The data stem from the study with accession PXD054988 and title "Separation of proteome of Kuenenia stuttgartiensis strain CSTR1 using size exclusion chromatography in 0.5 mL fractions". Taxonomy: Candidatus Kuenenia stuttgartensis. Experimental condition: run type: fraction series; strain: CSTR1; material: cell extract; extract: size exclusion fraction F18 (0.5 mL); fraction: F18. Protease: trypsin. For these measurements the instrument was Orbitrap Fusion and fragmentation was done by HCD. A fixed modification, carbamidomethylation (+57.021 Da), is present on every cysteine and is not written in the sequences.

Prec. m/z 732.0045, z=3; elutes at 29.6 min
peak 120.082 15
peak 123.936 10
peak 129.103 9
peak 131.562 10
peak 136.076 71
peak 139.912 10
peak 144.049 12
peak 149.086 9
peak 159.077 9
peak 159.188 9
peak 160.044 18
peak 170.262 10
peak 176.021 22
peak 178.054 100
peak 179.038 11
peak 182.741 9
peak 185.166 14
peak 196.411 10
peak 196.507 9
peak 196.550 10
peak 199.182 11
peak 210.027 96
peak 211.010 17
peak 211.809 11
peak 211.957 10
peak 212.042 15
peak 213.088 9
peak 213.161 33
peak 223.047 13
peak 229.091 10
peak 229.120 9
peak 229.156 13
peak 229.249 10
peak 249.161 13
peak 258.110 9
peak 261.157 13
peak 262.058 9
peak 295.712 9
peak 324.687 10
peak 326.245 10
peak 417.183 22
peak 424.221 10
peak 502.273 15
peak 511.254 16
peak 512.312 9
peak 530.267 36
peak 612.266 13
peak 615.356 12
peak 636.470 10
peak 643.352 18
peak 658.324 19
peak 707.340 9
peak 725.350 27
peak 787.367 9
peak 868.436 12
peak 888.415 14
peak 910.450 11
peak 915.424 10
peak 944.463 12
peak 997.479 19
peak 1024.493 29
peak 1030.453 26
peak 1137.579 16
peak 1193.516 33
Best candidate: QEDAPAIYIYDQEFSYGGK, confident, 99%
Elemental formula: C100H140N22O34
Precursor mass error: +0.7 ppm
Explained intensity: 27%
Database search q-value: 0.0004
Ion assignments:
120.08  Imm-F
129.10  y1-H2O+
136.08  Imm-Y
258.11  b2+
261.16  y3+
424.22  y4+
511.25  y5+
612.27  b6+
658.32  y6+
707.34  b7-H2O+
725.35  b7+
787.37  y7+
888.42  b8+
915.42  y8+
1030.45  y9+
1193.52  y10+